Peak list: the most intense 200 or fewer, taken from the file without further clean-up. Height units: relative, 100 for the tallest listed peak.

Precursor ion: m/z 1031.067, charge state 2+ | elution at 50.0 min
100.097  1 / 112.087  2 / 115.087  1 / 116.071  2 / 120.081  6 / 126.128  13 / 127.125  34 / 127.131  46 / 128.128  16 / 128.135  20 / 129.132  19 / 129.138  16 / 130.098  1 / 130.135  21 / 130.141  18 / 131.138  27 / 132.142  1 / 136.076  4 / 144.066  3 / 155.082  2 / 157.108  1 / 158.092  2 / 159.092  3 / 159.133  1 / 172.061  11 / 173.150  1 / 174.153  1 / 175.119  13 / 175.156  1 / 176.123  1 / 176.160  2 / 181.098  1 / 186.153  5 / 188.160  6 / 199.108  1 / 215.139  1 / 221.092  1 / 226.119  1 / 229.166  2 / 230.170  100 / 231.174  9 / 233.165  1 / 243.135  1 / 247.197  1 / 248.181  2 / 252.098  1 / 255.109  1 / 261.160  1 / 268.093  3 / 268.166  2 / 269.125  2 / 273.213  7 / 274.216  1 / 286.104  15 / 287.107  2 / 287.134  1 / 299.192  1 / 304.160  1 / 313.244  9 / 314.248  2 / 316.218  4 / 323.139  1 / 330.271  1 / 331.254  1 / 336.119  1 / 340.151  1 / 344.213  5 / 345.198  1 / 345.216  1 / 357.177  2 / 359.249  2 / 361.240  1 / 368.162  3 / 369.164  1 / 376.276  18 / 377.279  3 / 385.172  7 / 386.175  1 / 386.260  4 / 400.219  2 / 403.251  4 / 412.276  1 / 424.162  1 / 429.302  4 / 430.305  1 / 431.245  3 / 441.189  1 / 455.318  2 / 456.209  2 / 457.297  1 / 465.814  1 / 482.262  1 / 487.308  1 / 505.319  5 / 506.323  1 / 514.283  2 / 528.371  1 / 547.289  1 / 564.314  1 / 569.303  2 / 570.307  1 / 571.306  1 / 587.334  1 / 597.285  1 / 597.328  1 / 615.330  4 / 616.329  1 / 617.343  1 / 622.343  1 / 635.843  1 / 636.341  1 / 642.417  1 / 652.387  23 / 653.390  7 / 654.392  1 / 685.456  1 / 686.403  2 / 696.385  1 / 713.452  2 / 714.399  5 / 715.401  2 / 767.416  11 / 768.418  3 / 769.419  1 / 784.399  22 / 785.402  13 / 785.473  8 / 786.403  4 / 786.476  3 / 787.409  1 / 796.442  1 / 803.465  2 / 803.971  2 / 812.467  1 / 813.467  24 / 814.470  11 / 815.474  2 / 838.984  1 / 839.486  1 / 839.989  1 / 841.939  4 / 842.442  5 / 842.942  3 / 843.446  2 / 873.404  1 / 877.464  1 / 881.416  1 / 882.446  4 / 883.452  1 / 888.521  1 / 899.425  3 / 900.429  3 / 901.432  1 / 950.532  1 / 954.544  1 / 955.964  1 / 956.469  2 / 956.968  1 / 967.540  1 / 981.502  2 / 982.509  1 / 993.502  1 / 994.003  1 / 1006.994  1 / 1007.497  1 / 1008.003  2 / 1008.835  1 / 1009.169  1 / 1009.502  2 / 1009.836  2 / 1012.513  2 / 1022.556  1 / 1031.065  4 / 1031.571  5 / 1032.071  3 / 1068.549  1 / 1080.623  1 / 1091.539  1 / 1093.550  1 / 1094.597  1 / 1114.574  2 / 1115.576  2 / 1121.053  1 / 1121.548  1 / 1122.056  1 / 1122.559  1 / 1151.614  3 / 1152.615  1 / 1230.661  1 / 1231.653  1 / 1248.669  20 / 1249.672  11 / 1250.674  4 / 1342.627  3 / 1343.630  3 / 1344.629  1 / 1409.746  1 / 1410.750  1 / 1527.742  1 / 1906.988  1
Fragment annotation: {"120.081": "F immonium", "126.128": "reporter ion", "127.125": "reporter ion", "127.131": "reporter ion", "128.128": "reporter ion", "128.135": "reporter ion", "129.132": "reporter ion", "129.138": "reporter ion", "130.135": "reporter ion", "130.141": "reporter ion", "131.138": "reporter ion", "132.142": "reporter ion isotope", "230.170": "tag ion", "231.174": "tag ion isotope", "268.166": "int PGL", "273.213": "a_1", "274.216": "a_1 isotope", "359.249": "y_1-NH3", "376.276": "y_1", "377.279": "y_1 isotope", "482.262": "int PGLVD", "487.308": "y_2-H2O", "505.319": "y_2", "506.323": "y_2 isotope", "597.285": "int PGLVDD", "652.387": "y_3", "653.390": "y_3 isotope", "654.392": "y_3 2nd isotope", "767.416": "y_4", "768.418": "y_4 isotope", "769.419": "y_4 2nd isotope", "785.473": "a_5", "786.476": "a_5 isotope", "796.442": "b_5-NH3", "813.467": "b_5", "814.470": "b_5 isotope", "815.474": "b_5 2nd isotope", "882.446": "y_5", "883.452": "y_5 isotope", "967.540": "b_7", "981.502": "y_6", "982.509": "y_6 isotope", "1022.556": "parent-NH3++", "1031.065": "parent++", "1031.571": "parent++ isotope", "1032.071": "parent++ 2nd isotope", "1080.623": "b_8", "1094.597": "y_7", "1151.614": "y_8", "1152.615": "y_8 isotope", "1230.661": "y_9-H2O", "1248.669": "y_9", "1249.672": "y_9 isotope", "1250.674": "y_9 2nd isotope", "1409.746": "b_11", "1410.750": "b_11 isotope"}
Ranked matches:
1. [TMT6plex]-ANVAK[Succinyl]PGLVDDFEK[TMT6plex] (probable)
Modifications: a TMT 6/10/11-plex tag on the N-terminus, succinylation on K5 and a TMT 6/10/11-plex tag on K14
Elemental formula: C87[13C]8H151N19[15N]2O29
Theoretical neutral mass: 2060.1196 Da
Intensity explained: 63%
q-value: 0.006
Order not fixed by the main ion series: A1-K5

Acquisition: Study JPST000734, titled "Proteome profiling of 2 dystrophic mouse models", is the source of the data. This one is from Mus musculus. Sample details: strain: C57BL/6 background; material: tibialis anterior muscle; health: mixed: healthy and Duchenne muscular dystrophy models; time: 80 weeks of age; multiplexed genotypes: wild type, mdx, mdx52 (3 mice each); fraction: IEF fraction 17. Digestion: trypsin. Instrument and fragmentation method: Q Exactive, HCD.